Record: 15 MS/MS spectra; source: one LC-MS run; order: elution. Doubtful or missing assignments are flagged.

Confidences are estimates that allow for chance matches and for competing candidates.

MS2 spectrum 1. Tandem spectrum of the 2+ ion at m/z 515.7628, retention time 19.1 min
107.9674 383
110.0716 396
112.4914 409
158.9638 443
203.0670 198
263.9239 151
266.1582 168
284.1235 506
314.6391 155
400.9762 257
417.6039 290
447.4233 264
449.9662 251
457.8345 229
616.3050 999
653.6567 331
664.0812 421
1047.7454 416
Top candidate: DSVISTGSHK (uncertain)
Measured neutral mass: 1029.511 Da
Assigned peaks:
y6	616.3050
b2	203.0670
b3-H2O	284.1235
imm H	110.0716

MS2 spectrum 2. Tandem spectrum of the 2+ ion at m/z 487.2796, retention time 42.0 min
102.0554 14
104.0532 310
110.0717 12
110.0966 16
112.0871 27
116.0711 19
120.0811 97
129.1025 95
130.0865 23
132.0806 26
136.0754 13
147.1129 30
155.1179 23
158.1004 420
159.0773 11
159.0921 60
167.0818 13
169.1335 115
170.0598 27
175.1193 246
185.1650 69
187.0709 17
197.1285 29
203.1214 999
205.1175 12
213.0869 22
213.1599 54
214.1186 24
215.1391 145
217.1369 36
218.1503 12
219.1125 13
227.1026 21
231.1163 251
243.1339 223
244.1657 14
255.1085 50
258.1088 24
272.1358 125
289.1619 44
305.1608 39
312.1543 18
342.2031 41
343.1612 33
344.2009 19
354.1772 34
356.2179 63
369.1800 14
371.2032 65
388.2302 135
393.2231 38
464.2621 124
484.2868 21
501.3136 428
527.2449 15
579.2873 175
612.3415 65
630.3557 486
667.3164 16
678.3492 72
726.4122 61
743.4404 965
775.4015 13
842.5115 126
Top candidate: MVLEIVNR (secure)
Share of listed intensity explained: 73%; Measured neutral mass: 972.545 Da
Assigned peaks:
y1	175.1193
y2	289.1619
y3	388.2302
y4	501.3136
y5	630.3557
y6	743.4404
y7	842.5115
b2	231.1163
b3	344.2009
y2-NH3	272.1358
y3-NH3	371.2032
y4-NH3	484.2868
y5-H2O	612.3415
y6-NH3	726.4122
a2	203.1214
internal VL-CO	185.1650
internal VL	213.1599
internal VN	214.1186
internal LE-CO	215.1391
internal LE	243.1339
internal VLE	342.2031
internal LEI	356.2179
imm E	102.0554
imm M	104.0532
imm R-NH3	112.0871

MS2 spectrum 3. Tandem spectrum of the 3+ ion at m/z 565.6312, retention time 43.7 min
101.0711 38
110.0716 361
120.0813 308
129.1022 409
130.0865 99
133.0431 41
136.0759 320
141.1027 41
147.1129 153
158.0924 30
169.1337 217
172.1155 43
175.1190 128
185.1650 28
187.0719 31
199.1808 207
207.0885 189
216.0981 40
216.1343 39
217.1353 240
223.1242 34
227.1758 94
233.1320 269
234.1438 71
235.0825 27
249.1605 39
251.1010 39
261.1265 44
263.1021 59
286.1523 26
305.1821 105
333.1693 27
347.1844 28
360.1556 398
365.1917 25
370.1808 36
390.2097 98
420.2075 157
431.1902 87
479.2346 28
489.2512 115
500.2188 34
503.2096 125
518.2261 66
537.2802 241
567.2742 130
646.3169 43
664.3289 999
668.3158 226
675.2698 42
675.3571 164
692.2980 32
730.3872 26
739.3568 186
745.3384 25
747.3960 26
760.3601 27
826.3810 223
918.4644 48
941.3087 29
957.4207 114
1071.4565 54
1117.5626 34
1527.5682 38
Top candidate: LLKDYNNGLPFDASK (secure)
Share of listed intensity explained: 52%; Measured neutral mass: 1693.872 Da
Assigned peaks:
y1	147.1129
y2	234.1438
y3	305.1821
y4	420.2075
y5	567.2742
y6	664.3289
b2	227.1758
b6	747.3960
b8	918.4644
y1-H2O	129.1022
y1-NH3	130.0865
y2-H2O	216.1343
y6-H2O	646.3169
b3-H2O++	169.1337
a2	199.1808
internal PFD	360.1556
internal PFDA	431.1902
internal PFDAS	518.2261
imm F	120.0813
imm Y	136.0759
Looks chimeric with: M[+15.9949]IINHNMSAM[+15.9949]FAQR, 3+, precursor 565.93. Ions: y1 175.1190, b2 261.1265, y5 668.3158, b6 739.3568, y7 826.3810, b8 957.4207

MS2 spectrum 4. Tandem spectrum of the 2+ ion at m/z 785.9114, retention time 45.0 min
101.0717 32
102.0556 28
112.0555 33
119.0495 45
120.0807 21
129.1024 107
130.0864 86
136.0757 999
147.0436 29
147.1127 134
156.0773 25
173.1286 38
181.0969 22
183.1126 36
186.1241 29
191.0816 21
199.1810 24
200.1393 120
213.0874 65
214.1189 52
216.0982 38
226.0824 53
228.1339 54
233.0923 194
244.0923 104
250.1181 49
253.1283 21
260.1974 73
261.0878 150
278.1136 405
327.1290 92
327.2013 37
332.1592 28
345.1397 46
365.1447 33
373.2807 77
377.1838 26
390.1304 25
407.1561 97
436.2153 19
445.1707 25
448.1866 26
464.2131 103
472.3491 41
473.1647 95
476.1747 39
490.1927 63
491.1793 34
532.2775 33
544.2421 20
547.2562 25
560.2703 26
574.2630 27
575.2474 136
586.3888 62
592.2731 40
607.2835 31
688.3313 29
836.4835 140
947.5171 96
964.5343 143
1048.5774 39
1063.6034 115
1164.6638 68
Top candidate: YNETVQSYNVLIK (secure)
Share of listed intensity explained: 76%; Measured neutral mass: 1569.808 Da
Assigned peaks:
y1	147.1127
y2	260.1974
y3	373.2807
y4	472.3491
y5	586.3888
y7	836.4835
y8	964.5343
y9	1063.6034
y10	1164.6638
b2	278.1136
b3	407.1561
y1-H2O	129.1024
y1-NH3	130.0864
y8-NH3	947.5171
b2-NH3	261.0878
b3-NH3	390.1304
b4-H2O	490.1927
b4-NH3	491.1793
a2	250.1181
internal NV-CO	186.1241
internal VQ-CO	200.1393
internal NV	214.1189
internal QS	216.0982
internal NE-H2O	226.0824
internal VQ	228.1339
internal NE	244.0923
internal NET-H2O	327.1290
internal NVL	327.2013
internal NET	345.1397
internal SYN	365.1447
internal YNV	377.1838
internal SYNV	464.2131
imm Q	101.0717
imm E	102.0556
imm Y	136.0757

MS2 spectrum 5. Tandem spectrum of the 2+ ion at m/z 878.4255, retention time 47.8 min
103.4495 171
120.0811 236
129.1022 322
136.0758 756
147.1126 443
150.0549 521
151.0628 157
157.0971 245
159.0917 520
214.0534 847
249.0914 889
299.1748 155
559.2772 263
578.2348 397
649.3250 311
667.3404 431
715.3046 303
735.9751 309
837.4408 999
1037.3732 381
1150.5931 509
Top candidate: TM[+15.9949]NGWAIEGIQQTYK (probable)
Share of listed intensity explained: 57%; Measured neutral mass: 1754.836 Da
Assigned peaks:
y1	147.1126
y5	667.3404
y7	837.4408
y10	1150.5931
b2	249.0914
y1-H2O	129.1022
y5-H2O	649.3250
imm Y	136.0758
imm W	159.0917

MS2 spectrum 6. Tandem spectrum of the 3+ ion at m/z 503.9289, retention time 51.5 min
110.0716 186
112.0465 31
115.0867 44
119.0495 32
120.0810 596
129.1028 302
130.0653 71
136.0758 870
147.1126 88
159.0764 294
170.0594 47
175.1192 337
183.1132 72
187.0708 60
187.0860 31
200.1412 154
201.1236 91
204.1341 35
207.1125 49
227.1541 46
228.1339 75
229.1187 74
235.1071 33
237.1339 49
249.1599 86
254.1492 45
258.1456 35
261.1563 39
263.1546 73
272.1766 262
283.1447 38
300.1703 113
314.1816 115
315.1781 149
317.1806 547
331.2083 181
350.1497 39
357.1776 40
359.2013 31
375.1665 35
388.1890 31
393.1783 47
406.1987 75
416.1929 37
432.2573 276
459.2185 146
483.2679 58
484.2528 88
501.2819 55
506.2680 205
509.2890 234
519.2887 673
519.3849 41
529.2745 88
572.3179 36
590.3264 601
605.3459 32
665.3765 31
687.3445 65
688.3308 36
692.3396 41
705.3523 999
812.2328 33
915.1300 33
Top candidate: WLSAAYIDASTGVR (secure)
Share of listed intensity explained: 58%; Measured neutral mass: 1508.765 Da
Assigned peaks:
y1	175.1192
y3	331.2083
y4	432.2573
y5	519.2887
y6	590.3264
y7	705.3523
b2	300.1703
b5	529.2745
b6	692.3396
y3-NH3	314.1816
y5-H2O	501.2819
y6-H2O	572.3179
y7-H2O	687.3445
y7-NH3	688.3308
a2	272.1766
internal SA	159.0764
internal LS-H2O	183.1132
internal DA	187.0708
internal LS	201.1236
internal AY-CO	207.1125
internal ID	229.1187
internal AY	235.1071
internal TGV	258.1456
internal SAAY	393.1783
imm Y	136.0758

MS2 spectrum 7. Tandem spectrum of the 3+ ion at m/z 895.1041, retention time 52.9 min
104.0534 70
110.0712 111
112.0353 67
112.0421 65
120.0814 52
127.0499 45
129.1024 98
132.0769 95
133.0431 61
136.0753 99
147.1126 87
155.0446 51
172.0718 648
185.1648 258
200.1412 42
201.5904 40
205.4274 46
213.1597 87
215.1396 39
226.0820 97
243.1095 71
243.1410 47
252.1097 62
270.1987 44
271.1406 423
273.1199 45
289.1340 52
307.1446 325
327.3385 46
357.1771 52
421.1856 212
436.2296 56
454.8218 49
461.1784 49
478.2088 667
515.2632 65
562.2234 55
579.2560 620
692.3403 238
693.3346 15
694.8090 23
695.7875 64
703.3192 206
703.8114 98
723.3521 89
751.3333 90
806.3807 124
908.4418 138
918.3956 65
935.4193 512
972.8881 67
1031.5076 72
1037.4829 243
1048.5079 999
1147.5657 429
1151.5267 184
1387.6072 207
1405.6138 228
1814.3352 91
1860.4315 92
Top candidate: GNVMLAHNAENQGSLVIENLTGNC[+57.0215]K (secure)
Share of listed intensity explained: 82%; Measured neutral mass: 2682.290 Da
Assigned peaks:
y1	147.1126
y2	307.1446
y3	421.1856
y4	478.2088
y5	579.2560
y6	692.3403
y7	806.3807
y8	935.4193
y9	1048.5079
y10	1147.5657
b2	172.0718
b3	271.1406
b5	515.2632
b9	908.4418
b10	1037.4829
b11	1151.5267
y1-H2O	129.1024
y2-H2O	289.1340
y4-NH3	461.1784
y5-NH3	562.2234
y8-NH3	918.3956
b2-NH3	155.0446
b14-H2O	1405.6138
b14-H2O++	703.3192
b14-NH3++	703.8114
internal LV-CO	185.1648
internal LV	213.1597
internal LT	215.1396
internal NQ	243.1095
internal HN	252.1097
internal QGS	273.1199
internal IEN	357.1771
internal LAHN	436.2296
imm M	104.0534
imm H	110.0712
imm C(cam)	133.0431

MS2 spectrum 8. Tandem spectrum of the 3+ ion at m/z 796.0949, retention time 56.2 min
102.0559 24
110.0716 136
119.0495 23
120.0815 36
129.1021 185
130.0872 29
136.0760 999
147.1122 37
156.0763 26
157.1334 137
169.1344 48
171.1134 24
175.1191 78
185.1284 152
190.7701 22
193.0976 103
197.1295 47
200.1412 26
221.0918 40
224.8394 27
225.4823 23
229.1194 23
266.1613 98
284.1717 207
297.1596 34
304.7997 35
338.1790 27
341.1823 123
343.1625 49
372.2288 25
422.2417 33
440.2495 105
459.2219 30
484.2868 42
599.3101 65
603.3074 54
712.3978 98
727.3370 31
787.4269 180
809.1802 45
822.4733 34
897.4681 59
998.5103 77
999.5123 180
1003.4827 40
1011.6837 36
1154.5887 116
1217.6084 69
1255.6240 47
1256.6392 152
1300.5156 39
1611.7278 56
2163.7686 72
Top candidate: ALYPDKVPVSVYDNLIDTVHK (probable)
Share of listed intensity explained: 63%; Measured neutral mass: 2385.263 Da
Assigned peaks:
y1	147.1122
y2	284.1717
y4	484.2868
y5	599.3101
y6	712.3978
y10	1217.6084
b2	185.1284
b7	787.4269
y1-H2O	129.1021
y1-NH3	130.0872
y2-H2O	266.1613
a2	157.1334
internal VP-CO	169.1344
internal VP	197.1295
internal ID	229.1194
internal TVH	338.1790
internal PDK	341.1823
internal DNL	343.1625
internal PDKV	440.2495
imm H	110.0716
imm Y	136.0760

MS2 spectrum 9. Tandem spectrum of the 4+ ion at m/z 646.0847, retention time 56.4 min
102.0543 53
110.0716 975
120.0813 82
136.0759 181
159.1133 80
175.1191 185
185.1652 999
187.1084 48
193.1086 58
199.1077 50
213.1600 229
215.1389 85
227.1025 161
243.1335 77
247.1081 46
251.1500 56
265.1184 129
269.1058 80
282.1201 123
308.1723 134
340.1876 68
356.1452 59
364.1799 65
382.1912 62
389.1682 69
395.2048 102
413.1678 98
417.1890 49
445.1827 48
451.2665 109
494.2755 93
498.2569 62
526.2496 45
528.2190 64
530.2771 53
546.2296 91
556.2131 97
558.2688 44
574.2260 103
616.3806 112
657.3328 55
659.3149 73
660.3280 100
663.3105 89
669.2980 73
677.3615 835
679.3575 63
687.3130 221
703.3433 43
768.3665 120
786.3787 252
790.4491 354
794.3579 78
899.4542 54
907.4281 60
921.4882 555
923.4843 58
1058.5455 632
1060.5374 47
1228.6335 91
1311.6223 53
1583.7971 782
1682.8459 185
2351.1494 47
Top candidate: VIEYSGHLVPEEGIHMIPELYR (secure)
Share of listed intensity explained: 78%; Measured neutral mass: 2580.310 Da
Assigned peaks:
y1	175.1191
y3	451.2665
y5	677.3615
y6	790.4491
y7	921.4882
y8	1058.5455
y11++	679.3575
y13	1583.7971
y14	1682.8459
b2	213.1600
b7	786.3787
b8	899.4542
y20-H2O	2351.1494
b7-H2O	768.3665
a2	185.1652
internal PE-CO	199.1077
internal IE-CO	215.1389
internal PE	227.1025
internal IE	243.1335
internal HL	251.1500
internal HM	269.1058
internal SGH	282.1201
internal GHL	308.1723
internal IPE	340.1876
internal PEE	356.1452
internal IHM	382.1912
internal SGHL	395.2048
internal PEEG	413.1678
internal YSGH	445.1827
internal PEEGI	526.2496
internal PEEGIH	663.3105
imm E	102.0543
imm H	110.0716
imm Y	136.0759

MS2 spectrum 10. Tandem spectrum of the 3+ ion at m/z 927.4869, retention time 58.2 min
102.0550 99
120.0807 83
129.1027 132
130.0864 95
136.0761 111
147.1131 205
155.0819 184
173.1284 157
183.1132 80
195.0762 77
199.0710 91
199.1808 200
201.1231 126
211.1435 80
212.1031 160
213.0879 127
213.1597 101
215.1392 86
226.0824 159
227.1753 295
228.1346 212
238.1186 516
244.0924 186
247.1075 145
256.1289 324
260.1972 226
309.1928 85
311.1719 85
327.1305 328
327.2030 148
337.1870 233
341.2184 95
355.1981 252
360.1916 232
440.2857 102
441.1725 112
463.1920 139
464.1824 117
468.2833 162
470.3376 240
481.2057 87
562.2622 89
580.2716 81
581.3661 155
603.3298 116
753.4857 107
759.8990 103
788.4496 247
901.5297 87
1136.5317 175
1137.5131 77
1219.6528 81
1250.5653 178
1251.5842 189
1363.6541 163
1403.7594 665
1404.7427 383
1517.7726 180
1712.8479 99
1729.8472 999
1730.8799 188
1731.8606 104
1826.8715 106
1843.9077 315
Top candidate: ENPGTVILINPDNPSGNFLGKDEVLK (probable)
Share of listed intensity explained: 52%; Measured neutral mass: 2779.439 Da
Assigned peaks:
y1	147.1131
y2	260.1972
y5	603.3298
y7	788.4496
y8	901.5297
y11	1219.6528
y13	1403.7594
y14	1517.7726
y16	1729.8472
y17	1843.9077
b2	244.0924
y1-H2O	129.1027
y1-NH3	130.0864
y16-NH3	1712.8479
y17-NH3	1826.8715
b2-H2O	226.0824
b5-H2O	481.2057
b6-H2O	580.2716
a1	102.0550
internal PGT-H2O	238.1186
internal PGT	256.1289
internal NPD	327.1305
internal LIN	341.2184
internal PGTV	355.1981
internal NPDN	441.1725
internal PGTVIL	581.3661
imm F	120.0807

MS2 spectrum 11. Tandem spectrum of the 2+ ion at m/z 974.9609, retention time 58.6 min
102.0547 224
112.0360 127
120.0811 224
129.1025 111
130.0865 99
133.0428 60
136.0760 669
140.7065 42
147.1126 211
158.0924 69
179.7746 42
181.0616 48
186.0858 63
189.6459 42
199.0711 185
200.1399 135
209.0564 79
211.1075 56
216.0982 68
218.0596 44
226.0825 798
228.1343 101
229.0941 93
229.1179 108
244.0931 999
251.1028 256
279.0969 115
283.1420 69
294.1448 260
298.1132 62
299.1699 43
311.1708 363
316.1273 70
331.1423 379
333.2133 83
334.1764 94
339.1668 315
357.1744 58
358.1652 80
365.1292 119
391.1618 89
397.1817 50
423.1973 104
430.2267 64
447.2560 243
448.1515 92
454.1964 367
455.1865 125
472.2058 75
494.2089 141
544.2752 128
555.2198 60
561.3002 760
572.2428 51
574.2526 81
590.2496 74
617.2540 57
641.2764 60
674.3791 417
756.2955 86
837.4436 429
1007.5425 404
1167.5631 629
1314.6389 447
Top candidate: ENIDYFC[+57.0215]GLYINNSVK (secure)
Share of listed intensity explained: 80%; Measured neutral mass: 1947.907 Da
Assigned peaks:
y1	147.1126
y3	333.2133
y4	447.2560
y5	561.3002
y6	674.3791
y7	837.4436
y9	1007.5425
y10	1167.5631
y11	1314.6389
b2	244.0931
b3	357.1744
b4	472.2058
y1-H2O	129.1025
y1-NH3	130.0865
y4-NH3	430.2267
y5-NH3	544.2752
b2-H2O	226.0825
b3-H2O	339.1668
b4-H2O	454.1964
b5-H2O	617.2540
a1	102.0547
a2	216.0982
internal NI-CO	200.1399
internal C[+57.0215]G	218.0596
internal NI	228.1343
internal NN	229.0941
internal ID	229.1179
internal DY-CO	251.1028
internal DY	279.0969
internal NNS-H2O	298.1132
internal NNS	316.1273
internal C[+57.0215]GL	331.1423
internal GLY	334.1764
internal FC[+57.0215]G	365.1292
internal C[+57.0215]GLY	494.2089
imm F	120.0811
imm C(cam)	133.0428
imm Y	136.0760

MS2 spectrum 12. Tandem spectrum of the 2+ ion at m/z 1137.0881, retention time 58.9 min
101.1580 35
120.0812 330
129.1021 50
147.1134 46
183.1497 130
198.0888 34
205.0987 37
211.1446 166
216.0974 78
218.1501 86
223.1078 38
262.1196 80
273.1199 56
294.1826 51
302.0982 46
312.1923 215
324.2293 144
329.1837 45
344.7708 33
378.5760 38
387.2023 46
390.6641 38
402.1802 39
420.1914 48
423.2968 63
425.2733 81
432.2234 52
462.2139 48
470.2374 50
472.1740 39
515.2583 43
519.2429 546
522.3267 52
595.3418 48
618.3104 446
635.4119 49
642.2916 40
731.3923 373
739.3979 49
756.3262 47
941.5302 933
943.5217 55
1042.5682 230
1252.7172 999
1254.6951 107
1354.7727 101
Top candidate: LGFNTGNSETPITPIIVGDEAK (probable)
Share of listed intensity explained: 88%; Measured neutral mass: 2272.162 Da
Assigned peaks:
y1	147.1134
y2	218.1501
y4	462.2139
y5	519.2429
y6	618.3104
y7	731.3923
y9	941.5302
y10	1042.5682
y12	1252.7172
b4	432.2234
y1-H2O	129.1021
y3-H2O	329.1837
b5-H2O	515.2583
internal PI-CO	183.1497
internal NT-H2O	198.0888
internal GF	205.0987
internal PI	211.1446
internal NT	216.0974
internal FN	262.1196
internal NTG	273.1199
internal TPI-H2O	294.1826
internal GDE	302.0982
internal TPI	312.1923
internal PII	324.2293
internal GFNT	420.1914
internal PIIV	423.2968
internal ITPI	425.2733
internal PITPI	522.3267
internal PIIVGD	595.3418
internal PITPII	635.4119
imm F	120.0812

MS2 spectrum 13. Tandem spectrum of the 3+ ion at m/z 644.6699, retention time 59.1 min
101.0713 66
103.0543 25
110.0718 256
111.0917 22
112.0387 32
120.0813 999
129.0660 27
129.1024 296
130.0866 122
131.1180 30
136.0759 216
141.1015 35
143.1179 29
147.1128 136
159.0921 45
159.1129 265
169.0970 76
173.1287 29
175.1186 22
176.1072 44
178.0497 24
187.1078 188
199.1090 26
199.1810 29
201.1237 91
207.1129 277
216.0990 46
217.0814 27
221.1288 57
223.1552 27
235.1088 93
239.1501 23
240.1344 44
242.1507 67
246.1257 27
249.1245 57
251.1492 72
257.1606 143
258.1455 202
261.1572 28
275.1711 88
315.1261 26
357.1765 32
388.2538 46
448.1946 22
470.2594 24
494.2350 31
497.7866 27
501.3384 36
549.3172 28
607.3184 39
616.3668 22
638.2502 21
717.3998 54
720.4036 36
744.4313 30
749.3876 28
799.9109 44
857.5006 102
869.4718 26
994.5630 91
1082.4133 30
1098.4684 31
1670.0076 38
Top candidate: VSFTDSGMLHIQDILQK (secure)
Share of listed intensity explained: 76%; Measured neutral mass: 1930.988 Da
Assigned peaks:
y1	147.1128
y2	275.1711
y3	388.2538
y4	501.3384
y5	616.3668
y6	744.4313
y7	857.5006
y8	994.5630
y8++	497.7866
y13++	749.3876
y14++	799.9109
b2	187.1078
y1-H2O	129.1024
y1-NH3	130.0866
y2-H2O	257.1606
y2-NH3	258.1455
b2-H2O	169.0970
a2	159.1129
internal SF-CO	207.1129
internal TD	217.0814
internal FT-CO	221.1288
internal LH-CO	223.1552
internal SF	235.1088
internal IQ	242.1507
internal FT	249.1245
internal LH	251.1492
internal IQD	357.1765
internal IQDI	470.2594
internal HIQD	494.2350
imm Q	101.0713
imm H	110.0718
imm F	120.0813

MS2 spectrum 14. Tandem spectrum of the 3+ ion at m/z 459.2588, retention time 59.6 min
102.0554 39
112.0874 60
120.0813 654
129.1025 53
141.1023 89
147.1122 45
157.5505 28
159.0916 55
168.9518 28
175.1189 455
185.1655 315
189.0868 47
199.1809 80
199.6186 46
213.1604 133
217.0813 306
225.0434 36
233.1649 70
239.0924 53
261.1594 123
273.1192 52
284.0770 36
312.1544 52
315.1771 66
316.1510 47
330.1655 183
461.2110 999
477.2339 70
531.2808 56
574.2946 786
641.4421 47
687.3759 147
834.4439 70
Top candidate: LVSELFLIGNDR (secure)
Share of listed intensity explained: 87%; Measured neutral mass: 1374.755 Da
Assigned peaks:
y1	175.1189
y4	461.2110
y5	574.2946
y6	687.3759
y7	834.4439
b2	213.1604
y2-NH3	273.1192
a2	185.1655
internal SE-CO	189.0868
internal SE	217.0813
internal LF-CO	233.1649
internal LF	261.1594
internal SEL-H2O	312.1544
internal VSE	316.1510
internal SEL	330.1655
internal SELF	477.2339
imm E	102.0554
imm R-NH3	112.0874
imm F	120.0813

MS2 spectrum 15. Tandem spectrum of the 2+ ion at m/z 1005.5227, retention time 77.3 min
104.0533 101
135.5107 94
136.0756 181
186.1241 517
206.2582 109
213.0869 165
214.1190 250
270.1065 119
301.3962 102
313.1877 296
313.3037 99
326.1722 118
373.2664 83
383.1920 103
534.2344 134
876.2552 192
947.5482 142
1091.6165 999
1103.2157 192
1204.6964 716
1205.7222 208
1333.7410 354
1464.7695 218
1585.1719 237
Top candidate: IGPDYMEIGSFIGLAAVTR (probable)
Share of listed intensity explained: 57%; Measured neutral mass: 2009.031 Da
Assigned peaks:
y11	1091.6165
y12	1204.6964
y13	1333.7410
y14	1464.7695
b4	383.1920
internal PD	213.0869
internal GPD	270.1065
internal GLAA	313.1877
imm M	104.0533
imm Y	136.0756

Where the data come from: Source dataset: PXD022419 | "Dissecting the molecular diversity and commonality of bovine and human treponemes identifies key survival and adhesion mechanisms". Sample conditions: organism: Treponema pedis; material: cell pellet. Digest: trypsin. Acquisition was done on Q Exactive.